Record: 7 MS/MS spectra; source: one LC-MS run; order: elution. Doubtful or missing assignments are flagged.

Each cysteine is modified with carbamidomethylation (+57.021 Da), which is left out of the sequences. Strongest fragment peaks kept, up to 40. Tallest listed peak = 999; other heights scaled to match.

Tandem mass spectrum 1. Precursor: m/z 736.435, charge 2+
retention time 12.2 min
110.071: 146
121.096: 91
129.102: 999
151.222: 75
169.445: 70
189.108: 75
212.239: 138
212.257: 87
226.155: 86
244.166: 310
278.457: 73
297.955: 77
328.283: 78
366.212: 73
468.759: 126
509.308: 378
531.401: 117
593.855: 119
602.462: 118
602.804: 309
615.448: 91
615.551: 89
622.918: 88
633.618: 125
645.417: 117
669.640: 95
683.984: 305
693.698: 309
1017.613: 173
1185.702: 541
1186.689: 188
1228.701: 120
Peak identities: no ion series assigned
Shortlist: unidentified
Neutral mass: 1470.855 Da

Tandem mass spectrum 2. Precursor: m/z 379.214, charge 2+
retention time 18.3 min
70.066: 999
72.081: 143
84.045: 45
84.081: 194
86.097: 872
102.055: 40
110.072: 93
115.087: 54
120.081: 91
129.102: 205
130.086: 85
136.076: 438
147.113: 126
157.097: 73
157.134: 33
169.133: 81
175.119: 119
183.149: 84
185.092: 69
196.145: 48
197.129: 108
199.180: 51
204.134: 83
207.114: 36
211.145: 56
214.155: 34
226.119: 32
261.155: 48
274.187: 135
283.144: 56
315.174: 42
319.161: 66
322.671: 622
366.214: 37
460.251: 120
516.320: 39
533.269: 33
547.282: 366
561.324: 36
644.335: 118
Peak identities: y1 +R at 175.119; y2 +V at 274.187; y4 +GE at 460.251; y5 +S at 547.282; y6 +P at 644.335; y6(2+) at 322.671; b2 +LP at 211.145; a2 at 183.149; internal PS-28 at 157.097; internal PS at 185.092; immonium P at 70.066; immonium V at 72.081; immonium E-18 at 84.045; immonium L/I at 86.097; immonium E at 102.055
Shortlist:
1. LPSGEVR 75%
Neutral mass: 756.413 Da

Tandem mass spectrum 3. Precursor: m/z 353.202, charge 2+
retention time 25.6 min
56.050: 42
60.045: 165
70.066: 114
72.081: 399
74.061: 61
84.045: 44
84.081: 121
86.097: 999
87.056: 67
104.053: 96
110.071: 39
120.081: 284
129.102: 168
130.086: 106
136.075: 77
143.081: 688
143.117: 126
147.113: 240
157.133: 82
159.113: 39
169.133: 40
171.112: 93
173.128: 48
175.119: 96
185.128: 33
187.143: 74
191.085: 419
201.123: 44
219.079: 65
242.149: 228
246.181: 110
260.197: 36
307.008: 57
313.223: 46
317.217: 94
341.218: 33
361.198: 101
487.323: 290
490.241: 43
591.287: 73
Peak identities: y1 +K at 147.113; y2 +V at 246.181; y3 +A at 317.217; y5 +GI at 487.323; b2 +SM at 219.079; y1-18 at 129.102; y1-17 at 130.086; a1 at 60.045; a2 at 191.085; internal GI-28 at 143.117; internal IA-28 at 157.133; internal GI at 171.112; internal IA at 185.128; internal GIA at 242.149; internal GIAV at 341.218; immonium V at 72.081; immonium K-17 at 84.081; immonium L/I at 86.097; immonium M at 104.053
Shortlist:
1. SMGIAVK 50%
Neutral mass: 704.389 Da

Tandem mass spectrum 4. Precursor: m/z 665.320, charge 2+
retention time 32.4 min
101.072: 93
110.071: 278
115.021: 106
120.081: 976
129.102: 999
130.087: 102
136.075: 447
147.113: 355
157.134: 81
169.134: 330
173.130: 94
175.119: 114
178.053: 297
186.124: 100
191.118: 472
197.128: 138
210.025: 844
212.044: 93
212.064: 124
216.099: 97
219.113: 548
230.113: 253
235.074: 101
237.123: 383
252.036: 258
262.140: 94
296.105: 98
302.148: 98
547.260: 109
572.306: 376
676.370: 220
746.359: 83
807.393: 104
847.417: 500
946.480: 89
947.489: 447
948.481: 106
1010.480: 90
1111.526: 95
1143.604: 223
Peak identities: no ion series assigned
Shortlist: no peptide assigned
Neutral mass: 1328.625 Da

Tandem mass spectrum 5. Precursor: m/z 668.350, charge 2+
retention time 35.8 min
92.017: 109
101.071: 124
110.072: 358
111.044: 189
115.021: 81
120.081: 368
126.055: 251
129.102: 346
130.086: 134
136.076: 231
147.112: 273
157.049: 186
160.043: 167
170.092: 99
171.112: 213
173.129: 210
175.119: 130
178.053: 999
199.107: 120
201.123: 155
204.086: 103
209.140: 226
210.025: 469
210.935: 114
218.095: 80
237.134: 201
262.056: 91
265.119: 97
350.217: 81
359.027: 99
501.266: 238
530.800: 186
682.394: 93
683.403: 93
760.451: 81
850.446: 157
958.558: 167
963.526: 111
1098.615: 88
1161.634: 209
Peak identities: no ion series assigned
Shortlist: unknown
Neutral mass: 1334.685 Da

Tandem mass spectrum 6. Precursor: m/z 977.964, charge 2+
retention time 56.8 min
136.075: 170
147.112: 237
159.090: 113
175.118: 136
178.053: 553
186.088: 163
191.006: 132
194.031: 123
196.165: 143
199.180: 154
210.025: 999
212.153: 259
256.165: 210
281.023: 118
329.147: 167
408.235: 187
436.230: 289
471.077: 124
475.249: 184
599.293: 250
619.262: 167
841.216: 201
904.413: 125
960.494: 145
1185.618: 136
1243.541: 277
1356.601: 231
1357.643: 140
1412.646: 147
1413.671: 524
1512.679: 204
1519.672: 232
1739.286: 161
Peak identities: y1 +K at 147.112; y10 at 1243.541; b2 +AN at 186.088; b4 +LH at 436.230; b5 +Y at 599.293; a4 at 408.235; immonium Y at 136.075
Shortlist:
1. ANLHYLCTEYGCVNLK 60%
2. ANIHYLCTEYGCVNLK 25%
These differ only by I and L, which have the same mass.
Neutral mass: 1953.913 Da

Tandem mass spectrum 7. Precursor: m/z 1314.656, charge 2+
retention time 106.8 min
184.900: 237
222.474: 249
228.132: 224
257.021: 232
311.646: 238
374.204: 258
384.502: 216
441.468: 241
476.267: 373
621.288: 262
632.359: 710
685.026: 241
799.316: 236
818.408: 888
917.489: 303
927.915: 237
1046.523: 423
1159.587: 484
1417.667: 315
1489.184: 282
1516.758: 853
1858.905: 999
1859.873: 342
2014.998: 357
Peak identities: y4 at 476.267; y6 +GV at 632.359; y8 +AD at 818.408; y9 +V at 917.489; y10 +E at 1046.523; y11 +L at 1159.587; y14 +DEI at 1516.758; y17 +DNI at 1858.905; y19 +GV at 2014.998; internal NI at 228.132
Shortlist:
1. IENQEGVDNIDEILEVADGVMVAR 90%
Molecular formula: C110H182N30O42S
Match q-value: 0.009
Neutral mass: 2627.297 Da

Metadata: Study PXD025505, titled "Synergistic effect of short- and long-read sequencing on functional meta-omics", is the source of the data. The study compares short-read, long-read and hybrid metagenomic assemblies for gene and protein prediction. For one human fecal sample from a healthy volunteer, metatranscriptomic and metaproteomic data were used to check the metagenome-based protein predictions. The single metaproteomic run is searched against the predicted protein databases. The enzyme used for digestion was trypsin. The measurements were made on Q Exactive HF.